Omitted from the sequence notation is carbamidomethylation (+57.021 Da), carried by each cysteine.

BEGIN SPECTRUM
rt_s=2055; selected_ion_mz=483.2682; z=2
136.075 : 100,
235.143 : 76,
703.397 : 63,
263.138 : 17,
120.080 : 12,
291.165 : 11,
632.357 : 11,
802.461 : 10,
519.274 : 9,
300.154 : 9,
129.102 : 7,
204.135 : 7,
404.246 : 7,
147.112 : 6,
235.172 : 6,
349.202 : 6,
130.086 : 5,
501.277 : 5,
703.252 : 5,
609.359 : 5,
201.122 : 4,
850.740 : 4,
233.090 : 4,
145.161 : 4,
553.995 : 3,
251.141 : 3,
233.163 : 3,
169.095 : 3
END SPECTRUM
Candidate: YVAIDLSGK
Match confidence: confident, 99%
PTMs: none; Molecular formula: C44H72N10O14; Precursor error: -1.1 ppm; Matched intensity: 85%; Cleavages seen: 8 of 8; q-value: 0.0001; Order not shown by the fragments: none
Marked peaks: 147.112 y1 | 204.135 y2 | 291.165 y3 | 404.246 y4 | 519.274 y5 | 632.357 y6 | 703.397 y7 | 802.461 y8 | 263.138 b2 | 129.102 y1-H2O | 130.086 y1-NH3 | 235.143 a2 | 201.122 internal-LS | 300.154 internal-AID | 136.075 imm(Y)

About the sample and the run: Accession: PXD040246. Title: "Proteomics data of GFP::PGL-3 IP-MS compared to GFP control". The sample analysed here came from Caenorhabditis elegans. Experimental condition: material: embryos; treatment: heat stress (26 °C); extract: GFP-Trap immunoprecipitation. Digestion: trypsin. Instrument: Orbitrap Exploris 480, HCD.